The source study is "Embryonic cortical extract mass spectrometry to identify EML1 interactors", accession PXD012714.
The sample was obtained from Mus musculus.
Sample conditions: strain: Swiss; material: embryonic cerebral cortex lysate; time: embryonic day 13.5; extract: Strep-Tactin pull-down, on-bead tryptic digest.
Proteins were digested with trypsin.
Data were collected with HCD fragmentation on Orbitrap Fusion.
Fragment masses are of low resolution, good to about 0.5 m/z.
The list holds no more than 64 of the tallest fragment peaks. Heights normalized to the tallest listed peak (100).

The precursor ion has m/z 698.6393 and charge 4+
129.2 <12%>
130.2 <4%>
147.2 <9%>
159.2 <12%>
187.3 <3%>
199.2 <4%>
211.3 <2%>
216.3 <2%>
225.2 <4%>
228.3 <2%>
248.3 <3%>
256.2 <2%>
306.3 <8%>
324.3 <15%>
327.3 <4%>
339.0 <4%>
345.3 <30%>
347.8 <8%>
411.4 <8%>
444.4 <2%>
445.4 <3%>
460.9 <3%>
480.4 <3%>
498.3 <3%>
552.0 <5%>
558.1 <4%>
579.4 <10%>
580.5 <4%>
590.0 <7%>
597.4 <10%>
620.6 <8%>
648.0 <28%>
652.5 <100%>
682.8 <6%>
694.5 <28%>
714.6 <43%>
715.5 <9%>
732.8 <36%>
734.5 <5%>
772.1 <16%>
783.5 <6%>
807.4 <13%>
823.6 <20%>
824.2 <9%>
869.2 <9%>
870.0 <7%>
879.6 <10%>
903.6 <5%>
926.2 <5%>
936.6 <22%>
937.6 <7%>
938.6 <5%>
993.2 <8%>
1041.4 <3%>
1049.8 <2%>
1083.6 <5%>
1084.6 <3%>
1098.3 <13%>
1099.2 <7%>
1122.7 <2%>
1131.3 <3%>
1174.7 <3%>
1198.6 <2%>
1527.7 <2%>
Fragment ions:
- y1 +K, 147.2
- y2 +T, 248.3
- y3 +P, 345.3
- y4 +V, 444.4
- y12++, 714.6
- y13++ +D, 772.1
- y15++ +SK, 879.6
- y16++ +N, 936.6
- y17++ +L, 993.2
- y18++ +L, 1049.8
- y19++ +P, 1098.3
- y19+++, 732.8
- y22+++ +SSV, 823.6
- b2 +SV, 187.3
- b3 +H, 324.3
- b4 +S, 411.4
- b5 +S, 498.3
- b6 +V, 597.4
- b7++ +P, 347.8
- b8 +L, 807.4
- b9++ +L, 460.9
- b21++, 1174.7
- y1-H2O, 129.2
- y3-H2O, 327.3
- b3-H2O, 306.3
- b5-H2O, 480.4
- b6-H2O, 579.4
- a2, 159.2
- b6-H2O 13C, 580.5
Assignment: SVHSSVPLLNSKDPIDRIIEFVPTK
Probability correct: 99%
Other candidates: none
Formula: C126H207N33O38; Precursor error: +0.0 ppm; Bonds covered: 15 of 24; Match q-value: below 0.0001; Source protein: Acetyl-CoA carboxylase 1 (Acaca, Q5SWU9); Protein positions: 1904-1928; Precursor neutral mass: 2790.528 Da